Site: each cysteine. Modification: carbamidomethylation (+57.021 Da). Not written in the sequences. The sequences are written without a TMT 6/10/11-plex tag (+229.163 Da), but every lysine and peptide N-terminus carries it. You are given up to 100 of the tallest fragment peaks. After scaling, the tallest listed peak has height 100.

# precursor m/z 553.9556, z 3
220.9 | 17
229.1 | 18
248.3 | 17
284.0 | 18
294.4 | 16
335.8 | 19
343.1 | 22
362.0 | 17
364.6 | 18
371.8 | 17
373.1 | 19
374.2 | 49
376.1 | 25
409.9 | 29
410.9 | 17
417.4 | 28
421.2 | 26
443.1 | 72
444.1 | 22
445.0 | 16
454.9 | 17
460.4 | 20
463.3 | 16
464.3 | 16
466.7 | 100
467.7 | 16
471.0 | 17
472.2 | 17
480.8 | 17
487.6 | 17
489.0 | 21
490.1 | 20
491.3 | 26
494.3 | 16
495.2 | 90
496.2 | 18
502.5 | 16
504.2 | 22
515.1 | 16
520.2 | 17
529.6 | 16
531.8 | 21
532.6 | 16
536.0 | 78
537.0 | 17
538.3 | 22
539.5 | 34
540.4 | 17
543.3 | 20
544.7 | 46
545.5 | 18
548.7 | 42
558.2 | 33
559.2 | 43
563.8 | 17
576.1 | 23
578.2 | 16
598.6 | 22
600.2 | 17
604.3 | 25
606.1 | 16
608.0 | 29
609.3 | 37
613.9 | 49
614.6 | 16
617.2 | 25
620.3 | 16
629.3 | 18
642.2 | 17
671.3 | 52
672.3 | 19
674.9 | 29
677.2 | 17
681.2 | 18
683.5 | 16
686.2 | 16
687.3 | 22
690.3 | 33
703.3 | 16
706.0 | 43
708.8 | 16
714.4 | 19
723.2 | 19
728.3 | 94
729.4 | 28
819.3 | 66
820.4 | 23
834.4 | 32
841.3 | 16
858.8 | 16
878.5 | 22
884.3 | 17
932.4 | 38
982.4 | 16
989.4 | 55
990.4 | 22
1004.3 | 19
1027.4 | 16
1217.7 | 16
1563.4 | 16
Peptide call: ELESMIGIDPGNR - almost certain, 98%
Mods: only the fixed ones; Formula: C67[13C]4H119N18[15N]O24S; Calculated mass: 1658.8501 Da; Matched intensity: 33%; Backbone bonds with an ion: 6 of 12; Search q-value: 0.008; Species: Homo sapiens; Neutral mass: 1658.845 Da
Matched peaks:
364.6  y7++
421.2  y8++
443.1  y4+
444.1  y4+ isotope
466.7  b6++
495.2  b7++
558.2  y5+
600.2  b9-H2O++
609.3  b9++
671.3  y6+
672.3  y6+ isotope
686.2  b11++
728.3  y7+
729.4  y7+ isotope
819.3  b5+
820.4  b5+ isotope
841.3  y8+
932.4  b6+
989.4  b7+
990.4  b7+ isotope
1217.7  b9+

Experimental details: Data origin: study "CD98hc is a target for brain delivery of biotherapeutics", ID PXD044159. Species of origin: Homo sapiens. Proteins were cut into peptides with trypsin. Measured on Orbitrap Fusion (CID). Fragment m/z values are accurate only to about 0.5.